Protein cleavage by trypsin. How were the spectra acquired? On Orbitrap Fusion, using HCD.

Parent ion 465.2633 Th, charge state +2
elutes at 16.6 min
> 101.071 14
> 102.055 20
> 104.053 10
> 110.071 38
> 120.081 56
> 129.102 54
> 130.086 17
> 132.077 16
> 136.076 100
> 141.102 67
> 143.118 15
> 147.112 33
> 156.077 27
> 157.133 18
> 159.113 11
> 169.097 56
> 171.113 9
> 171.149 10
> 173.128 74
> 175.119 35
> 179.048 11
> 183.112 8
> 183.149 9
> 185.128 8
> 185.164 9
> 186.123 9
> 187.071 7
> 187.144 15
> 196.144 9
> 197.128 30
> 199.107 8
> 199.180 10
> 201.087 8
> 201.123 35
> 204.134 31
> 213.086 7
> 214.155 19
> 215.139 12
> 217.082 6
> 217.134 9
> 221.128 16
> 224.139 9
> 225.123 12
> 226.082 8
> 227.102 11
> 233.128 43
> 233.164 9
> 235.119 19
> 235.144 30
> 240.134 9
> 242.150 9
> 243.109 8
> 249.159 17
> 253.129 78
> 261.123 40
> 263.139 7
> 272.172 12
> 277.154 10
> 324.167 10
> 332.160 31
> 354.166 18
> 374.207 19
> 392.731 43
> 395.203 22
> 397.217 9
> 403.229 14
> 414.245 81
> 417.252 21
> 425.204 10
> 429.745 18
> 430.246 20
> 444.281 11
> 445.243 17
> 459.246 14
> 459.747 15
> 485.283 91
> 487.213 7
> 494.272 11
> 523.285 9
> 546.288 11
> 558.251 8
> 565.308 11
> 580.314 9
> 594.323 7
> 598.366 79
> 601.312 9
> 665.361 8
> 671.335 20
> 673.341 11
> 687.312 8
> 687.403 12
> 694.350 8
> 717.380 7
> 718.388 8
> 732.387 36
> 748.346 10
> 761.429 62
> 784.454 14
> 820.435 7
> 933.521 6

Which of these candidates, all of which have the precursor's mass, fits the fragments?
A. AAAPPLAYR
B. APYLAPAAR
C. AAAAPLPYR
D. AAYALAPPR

B, which is APYLAPAAR. Matched b and y ion counts: 2 for A, 9 for B, 2 for C and 3 for D.

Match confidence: 0.99
Peak identities:
- 136.076: imm Y
- 485.283: y5
- 414.245: y4
- 598.366: y6
- 141.102: a2
- 761.429: y7
- 169.097: b2
- 175.119: y1
- 332.160: b3
- 417.252: a4
- 430.246: y8^2+ iso1
- 374.207: int. PYL
- 429.745: y8^2+
- 445.243: b4
- 240.134: int. APA
- 397.217: y4-NH3